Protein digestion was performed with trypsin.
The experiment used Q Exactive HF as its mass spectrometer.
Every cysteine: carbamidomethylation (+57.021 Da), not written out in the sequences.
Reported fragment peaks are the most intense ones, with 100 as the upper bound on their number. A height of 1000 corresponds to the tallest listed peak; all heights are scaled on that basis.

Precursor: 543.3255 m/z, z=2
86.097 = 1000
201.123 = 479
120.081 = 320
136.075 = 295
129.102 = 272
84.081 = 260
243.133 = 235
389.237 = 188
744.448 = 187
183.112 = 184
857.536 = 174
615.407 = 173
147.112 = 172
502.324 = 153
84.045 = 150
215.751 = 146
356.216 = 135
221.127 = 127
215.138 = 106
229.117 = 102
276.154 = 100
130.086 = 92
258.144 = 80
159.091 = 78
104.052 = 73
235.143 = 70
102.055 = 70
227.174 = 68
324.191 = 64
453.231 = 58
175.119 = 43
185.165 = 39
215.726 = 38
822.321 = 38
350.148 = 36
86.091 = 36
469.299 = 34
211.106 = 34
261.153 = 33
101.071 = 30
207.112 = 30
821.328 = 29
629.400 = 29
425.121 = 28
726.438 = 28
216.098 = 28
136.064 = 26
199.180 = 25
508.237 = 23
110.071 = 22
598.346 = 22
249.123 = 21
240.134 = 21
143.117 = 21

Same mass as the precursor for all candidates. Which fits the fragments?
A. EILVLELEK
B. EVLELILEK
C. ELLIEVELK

B (EVLELILEK).

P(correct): 99%
Labelled peaks:
* 84.045 = E-H2O immonium
* 84.081 = K-NH3 immonium
* 86.097 = L/I immonium
* 102.055 = a1
* 129.102 = y1-H2O
* 130.086 = y1-NH3
* 147.112 = y1
* 199.180 = int. LI-CO
* 201.123 = a2
* 211.106 = b2-H2O
* 215.138 = int. LE-CO
* 227.174 = int. LI
* 229.117 = b2
* 243.133 = int. LE
* 258.144 = y2-H2O
* 276.154 = y2
* 324.191 = b3-H2O
* 356.216 = int. LEL
* 389.237 = y3
* 453.231 = b4-H2O
* 469.299 = int. LELI
* 502.324 = y4
* 615.407 = y5
* 726.438 = y6-H2O
* 744.448 = y6
* 857.536 = y7